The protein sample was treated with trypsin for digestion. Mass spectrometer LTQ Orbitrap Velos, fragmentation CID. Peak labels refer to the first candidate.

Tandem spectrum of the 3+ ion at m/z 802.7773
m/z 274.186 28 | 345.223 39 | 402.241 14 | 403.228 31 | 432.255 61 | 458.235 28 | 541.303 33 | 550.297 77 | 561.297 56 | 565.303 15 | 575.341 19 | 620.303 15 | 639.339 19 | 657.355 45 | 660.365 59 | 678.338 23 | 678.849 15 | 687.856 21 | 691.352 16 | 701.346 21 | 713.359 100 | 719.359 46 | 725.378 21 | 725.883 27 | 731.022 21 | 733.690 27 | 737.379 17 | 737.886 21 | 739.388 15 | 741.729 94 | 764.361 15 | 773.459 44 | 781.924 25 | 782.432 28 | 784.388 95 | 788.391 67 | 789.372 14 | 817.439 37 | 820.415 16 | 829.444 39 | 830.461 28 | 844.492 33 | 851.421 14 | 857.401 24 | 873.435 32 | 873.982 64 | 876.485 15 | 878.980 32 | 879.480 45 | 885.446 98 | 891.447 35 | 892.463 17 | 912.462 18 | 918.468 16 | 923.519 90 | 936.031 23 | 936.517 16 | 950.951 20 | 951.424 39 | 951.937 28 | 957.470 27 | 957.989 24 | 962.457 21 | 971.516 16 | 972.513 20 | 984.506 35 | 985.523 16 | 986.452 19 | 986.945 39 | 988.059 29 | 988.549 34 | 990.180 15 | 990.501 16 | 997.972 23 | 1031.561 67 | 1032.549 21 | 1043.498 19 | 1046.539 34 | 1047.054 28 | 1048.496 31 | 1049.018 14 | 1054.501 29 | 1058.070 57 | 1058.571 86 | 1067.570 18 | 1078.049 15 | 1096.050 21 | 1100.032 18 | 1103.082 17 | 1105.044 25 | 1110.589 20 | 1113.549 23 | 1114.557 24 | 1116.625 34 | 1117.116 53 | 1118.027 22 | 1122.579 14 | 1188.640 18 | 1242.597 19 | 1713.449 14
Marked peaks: 274.186 is y(2)+; 345.223 is y(3)+; 432.255 is y(4)+; 561.297 is y(5)+; 660.365 is y(6)+; 844.492 is y(8)+; 657.355 is b(7)+; 923.519 is y(18)-NH3++; 1103.082 is y(22)-NH3++; 639.339 is b(7)-H2O+; 737.379 is b(8)-NH3+
Peptide matches:
- LAGQSSLPGLADPELLAIVESAVR (prob. 90%)
Modifications: none | Formula: C106H180N28O35 | Precursor error: -2.7 ppm | Share of listed intensity explained: 15% | Neutral mass: 2405.310 Da | Order taken from the database: L1-L7, P8-L16, A17-I18, V23-R24